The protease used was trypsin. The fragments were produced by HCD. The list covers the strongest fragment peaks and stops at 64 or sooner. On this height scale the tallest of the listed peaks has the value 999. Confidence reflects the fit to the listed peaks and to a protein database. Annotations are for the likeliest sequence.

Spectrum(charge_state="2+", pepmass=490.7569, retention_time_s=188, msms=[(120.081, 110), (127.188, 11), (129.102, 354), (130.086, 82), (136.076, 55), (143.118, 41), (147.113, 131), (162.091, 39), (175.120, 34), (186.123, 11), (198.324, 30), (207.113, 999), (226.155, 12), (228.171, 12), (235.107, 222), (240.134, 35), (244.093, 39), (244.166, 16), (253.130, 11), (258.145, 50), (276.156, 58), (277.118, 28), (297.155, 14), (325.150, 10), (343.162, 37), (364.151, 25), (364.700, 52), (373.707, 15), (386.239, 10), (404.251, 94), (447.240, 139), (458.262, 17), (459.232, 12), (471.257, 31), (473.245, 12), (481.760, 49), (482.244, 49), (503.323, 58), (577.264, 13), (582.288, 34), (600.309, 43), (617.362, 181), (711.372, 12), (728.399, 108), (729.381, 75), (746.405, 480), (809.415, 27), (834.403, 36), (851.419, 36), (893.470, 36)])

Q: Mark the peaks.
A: 147.113 (y1), 276.156 (y2), 404.251 (y3), 503.323 (y4), 617.362 (y5), 746.405 (y6), 373.707 (y6²⁺), 893.470 (y7), 447.240 (y7²⁺), 235.107 (b2), 364.151 (b3), 577.264 (b5), 834.403 (b7), 129.102 (y1-H2O), 130.086 (y1-NH3), 258.145 (y2-H2O), 386.239 (y3-H2O), 728.399 (y6-H2O), 729.381 (y6-NH3), 364.700 (y6-H2O²⁺), 207.113 (a2), 482.244 (precursor-NH3²⁺), 228.171 (internal-VK), 244.093 (internal-EN), 277.118 (internal-FE), 325.150 (internal-ENV-H2O), 343.162 (internal-ENV), 471.257 (internal-ENVK), 120.081 (imm(F))

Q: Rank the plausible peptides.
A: SFENVKEK 99%